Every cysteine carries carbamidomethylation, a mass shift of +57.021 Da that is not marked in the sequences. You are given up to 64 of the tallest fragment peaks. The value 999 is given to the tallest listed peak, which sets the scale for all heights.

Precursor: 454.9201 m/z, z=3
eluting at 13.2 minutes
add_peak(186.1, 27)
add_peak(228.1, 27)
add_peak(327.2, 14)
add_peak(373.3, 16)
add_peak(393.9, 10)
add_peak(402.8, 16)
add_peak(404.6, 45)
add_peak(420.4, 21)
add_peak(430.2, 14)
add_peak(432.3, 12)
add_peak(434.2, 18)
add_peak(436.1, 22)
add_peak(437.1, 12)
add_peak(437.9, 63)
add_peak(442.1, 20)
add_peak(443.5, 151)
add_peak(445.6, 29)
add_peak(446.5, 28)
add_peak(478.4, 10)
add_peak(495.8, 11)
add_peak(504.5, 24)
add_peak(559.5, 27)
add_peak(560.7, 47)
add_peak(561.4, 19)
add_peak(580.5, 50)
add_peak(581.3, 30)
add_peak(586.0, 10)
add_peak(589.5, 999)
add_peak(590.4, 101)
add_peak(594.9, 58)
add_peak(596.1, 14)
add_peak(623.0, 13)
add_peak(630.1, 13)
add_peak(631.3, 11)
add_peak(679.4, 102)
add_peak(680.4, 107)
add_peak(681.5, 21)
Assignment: GKGIRYEGEVVR (0.99)
Modified residues: none
Calculated mass: 1361.7415 Da
Error: -2.3 ppm
Share of listed intensity explained: 54%
Bonds covered: 4 of 11
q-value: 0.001
Source protein: Large ribosomal subunit protein uL6 (rplF, P46898)
Protein positions: 160-171
Measured neutral mass: 1361.738 Da
Fragment assignments:
186.1  b2
504.5  y8^2
559.5  y5
580.5  y10-H2O^2
589.5  y10^2
594.9  b11^2

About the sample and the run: The biological material was derived from Bacillus subtilis subsp. subtilis str. 168. Sample conditions: strain: 168 trp+; material: cells (intracellular proteins); extract: Arg-C digest; method: LTQ Orbitrap Elite, CID. Ion dissociation was performed by CID. The fragment scans are low resolution (about ±0.5 m/z).